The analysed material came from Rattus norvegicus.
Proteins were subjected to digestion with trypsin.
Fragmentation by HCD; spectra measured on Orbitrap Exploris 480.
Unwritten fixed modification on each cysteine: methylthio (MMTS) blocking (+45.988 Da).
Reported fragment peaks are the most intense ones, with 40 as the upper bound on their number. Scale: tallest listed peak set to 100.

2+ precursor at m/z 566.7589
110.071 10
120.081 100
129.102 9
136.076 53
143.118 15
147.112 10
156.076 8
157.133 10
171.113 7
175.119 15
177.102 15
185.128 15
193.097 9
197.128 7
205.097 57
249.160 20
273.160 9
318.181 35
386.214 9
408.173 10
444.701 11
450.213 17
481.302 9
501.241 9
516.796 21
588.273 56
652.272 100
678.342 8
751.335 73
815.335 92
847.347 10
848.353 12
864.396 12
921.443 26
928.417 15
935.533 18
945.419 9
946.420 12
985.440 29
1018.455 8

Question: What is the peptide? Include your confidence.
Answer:
- FGLYSDQM[+15.9949]R [99%]

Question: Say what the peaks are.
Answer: 120.081 immonium F | 136.076 immonium Y | 143.118 int. GL-CO | 171.113 int. GL | 175.119 y1 | 177.102 a2 | 205.097 b2 | 318.181 b3 | 386.214 y3-CH4SO | 408.173 y6++ | 450.213 y3 | 501.241 y4-CH4SO | 588.273 y5-CH4SO | 652.272 y5 | 751.335 y6-CH4SO | 815.335 y6 | 921.443 y8-CH4SO | 928.417 y7 | 985.440 y8